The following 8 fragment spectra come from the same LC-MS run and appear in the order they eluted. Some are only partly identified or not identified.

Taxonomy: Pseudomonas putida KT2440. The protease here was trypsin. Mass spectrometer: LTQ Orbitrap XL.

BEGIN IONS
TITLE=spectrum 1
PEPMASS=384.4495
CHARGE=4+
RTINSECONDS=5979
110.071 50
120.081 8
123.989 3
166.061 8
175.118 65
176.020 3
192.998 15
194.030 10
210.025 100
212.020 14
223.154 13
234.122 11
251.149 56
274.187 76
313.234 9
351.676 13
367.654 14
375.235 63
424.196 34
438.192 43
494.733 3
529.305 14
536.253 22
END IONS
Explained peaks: 175.12 (y1 +R), 274.19 (y2 +V), 375.24 (y3 +T), 251.15 (b2 +LH), 438.19 (b7++), 494.73 (b8++ +I), 529.31 (y5-H2O), 536.25 (b9-H2O++), 223.15 (a2), 110.07 (imm(H))
Top candidate: LHEDGWHITATVR
Confidence in the match: 0.99
Close rivals: nothing close
Chemical formula: C68H103N21O20 | Calculated mass: 1533.7688 Da | Mass error: +0.0 ppm | Bond coverage: 6 of 12 | Species: Pseudomonas putida

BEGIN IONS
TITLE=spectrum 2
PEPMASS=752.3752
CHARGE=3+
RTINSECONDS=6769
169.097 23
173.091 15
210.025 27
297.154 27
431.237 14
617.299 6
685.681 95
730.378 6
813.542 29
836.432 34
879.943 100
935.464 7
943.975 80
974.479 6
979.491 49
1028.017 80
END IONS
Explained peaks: 431.24 (y3 +QQR), 617.30 (y5 +AD), 730.38 (y6 +L), 836.43 (y15++), 879.94 (y16++ +S), 943.98 (y17++ +Q), 979.49 (y18++ +A), 1028.02 (y19++ +P), 685.68 (y19+++), 935.46 (y17-NH3++), 173.09 (a2), 169.10 (internal PA), 297.15 (internal PAQ)
Top candidate: AEPAQSGLARPDNAFLADQQR
Confidence in the match: 0.90
Close rivals: nothing close
Chemical formula: C95H151N31O33 | Calculated mass: 2254.1091 Da | Mass error: -2.3 ppm | Bond coverage: 8 of 20 | Species: Pseudomonas putida

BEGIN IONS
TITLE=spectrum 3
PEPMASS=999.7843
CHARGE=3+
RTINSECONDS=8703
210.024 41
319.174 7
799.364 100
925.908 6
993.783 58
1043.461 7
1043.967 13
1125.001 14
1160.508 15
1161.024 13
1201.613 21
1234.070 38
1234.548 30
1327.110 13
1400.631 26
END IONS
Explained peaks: 319.17 (y3 +SGR), 799.36 (y14++), 1043.46 (y18++), 1125.00 (y19++ +Y), 1160.51 (y20++ +A), 1234.07 (y21++ +F), 1327.11 (y23++ +SV), 1400.63 (b13), 993.78 (precursor-H2O+++), 1043.97 (y18++ isotope)
Top candidate: ESGASVFAYHVHDPERYGVAEFDDSGR
Confidence in the match: 0.90
Close rivals: nothing close
Chemical formula: C131H185N37O45 | Calculated mass: 2996.3325 Da | Mass error: -0.5 ppm | Bond coverage: 7 of 26 | Species: Pseudomonas putida

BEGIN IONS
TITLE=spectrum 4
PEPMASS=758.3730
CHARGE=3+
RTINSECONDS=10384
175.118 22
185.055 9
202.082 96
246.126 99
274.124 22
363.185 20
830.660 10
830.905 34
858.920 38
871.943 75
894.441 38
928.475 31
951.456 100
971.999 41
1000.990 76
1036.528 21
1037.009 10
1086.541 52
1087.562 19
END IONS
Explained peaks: 363.19 (y3 +TDK), 1086.54 (y9), 871.94 (y14++), 928.48 (y15++ +I), 972.00 (y16++ +S), 1036.53 (y17++ +E), 202.08 (b2 +SN), 185.06 (b2-NH3)
Top candidate: SNESINWDKLGFDYIKTDK
Confidence in the match: 0.90
Close rivals: nothing close
Chemical formula: C102H153N25O34 | Calculated mass: 2272.1012 Da | Mass error: -1.8 ppm | Bond coverage: 6 of 18 | Species: Pseudomonas putida

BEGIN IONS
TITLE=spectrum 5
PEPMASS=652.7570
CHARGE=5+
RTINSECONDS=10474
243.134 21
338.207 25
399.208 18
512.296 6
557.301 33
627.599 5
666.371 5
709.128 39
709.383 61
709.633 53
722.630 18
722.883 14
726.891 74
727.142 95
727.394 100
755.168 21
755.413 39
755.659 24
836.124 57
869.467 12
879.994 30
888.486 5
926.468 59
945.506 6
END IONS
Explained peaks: 399.21 (y3 +HSR), 512.30 (y4 +L), 926.47 (y8), 879.99 (y15++), 836.12 (y22+++), 243.13 (b2 +EI), 338.21 (b3-H2O)
Top candidate: EIIAGNGVGPNKDHVLLKLDHLGEEVLHSR
Confidence in the match: 0.60
Close rivals: something unlisted - 0.40

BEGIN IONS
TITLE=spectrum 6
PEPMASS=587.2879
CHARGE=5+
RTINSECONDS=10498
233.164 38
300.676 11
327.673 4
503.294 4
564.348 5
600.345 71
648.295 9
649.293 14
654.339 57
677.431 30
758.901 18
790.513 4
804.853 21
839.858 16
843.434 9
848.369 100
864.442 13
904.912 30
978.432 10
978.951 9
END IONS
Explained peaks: 654.34 (y5), 327.67 (y5++), 804.85 (y13++), 848.37 (y14++ +S), 904.91 (y15++ +L), 839.86 (y14-NH3++)
Top candidate: LSFDKLSSVFLSSTNHEEEQPC[+57.0215]HLK
Confidence in the match: 0.60
Close rivals: something unlisted - 0.40
Looks chimeric with: HIISLLLENEPGALSR, charge 3, m/z 588.00; its peaks: 503.29 (y5), 564.35 (b5), 600.35 (y6), 677.43 (b6), 790.51 (b7), 843.43 (y8)

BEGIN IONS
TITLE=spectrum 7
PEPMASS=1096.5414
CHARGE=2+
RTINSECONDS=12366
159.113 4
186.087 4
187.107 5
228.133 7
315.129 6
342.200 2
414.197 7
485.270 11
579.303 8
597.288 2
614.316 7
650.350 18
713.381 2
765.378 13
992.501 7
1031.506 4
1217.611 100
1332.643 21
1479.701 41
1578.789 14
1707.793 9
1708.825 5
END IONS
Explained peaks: 579.30 (y5), 650.35 (y6 +A), 765.38 (y7 +D), 992.50 (y10 +GAV), 1217.61 (y12 +PQ), 1332.64 (y13 +D), 1479.70 (y14 +F), 1578.79 (y15 +V), 1707.79 (y16 +E), 187.11 (b2 +SV), 485.27 (b5 +INA), 614.32 (b6 +E), 713.38 (b7 +V), 597.29 (b6-NH3), 159.11 (a2), 186.09 (internal NA), 228.13 (internal IN), 315.13 (internal NAE), 414.20 (internal NAEV)
Top candidate: SVINAEVFDPQGAVDAGFLDK
Confidence in the match: 0.99
Close rivals: nothing close
Chemical formula: C98H150N24O33 | Calculated mass: 2191.0797 Da | Mass error: -5.2 ppm | Bond coverage: 10 of 20 | Species: Pseudomonas putida

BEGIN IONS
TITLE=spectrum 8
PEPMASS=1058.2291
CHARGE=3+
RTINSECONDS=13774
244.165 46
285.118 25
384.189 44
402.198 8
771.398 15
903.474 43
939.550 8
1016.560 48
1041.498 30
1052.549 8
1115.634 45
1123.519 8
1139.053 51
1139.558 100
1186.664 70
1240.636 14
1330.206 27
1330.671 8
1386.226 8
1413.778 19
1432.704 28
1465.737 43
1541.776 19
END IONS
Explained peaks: 244.17 (y2 +PK), 903.47 (y8), 1016.56 (y9 +L), 1115.63 (y10 +V), 1186.66 (y11 +A), 1413.78 (y14 +GGI), 1386.23 (y26++), 402.20 (b4), 1541.78 (b14), 771.40 (b14++), 285.12 (b3-H2O), 384.19 (b4-H2O), 1052.55 (precursor-NH3+++)
Top candidate: NSTVIDVEGRELIDFAGGIAVLNTGHLHPK
Confidence in the match: 0.90
Close rivals: nothing close
Chemical formula: C140H226N40O44 | Calculated mass: 3171.6677 Da | Mass error: -0.7 ppm | Bond coverage: 8 of 29 | Species: Pseudomonas putida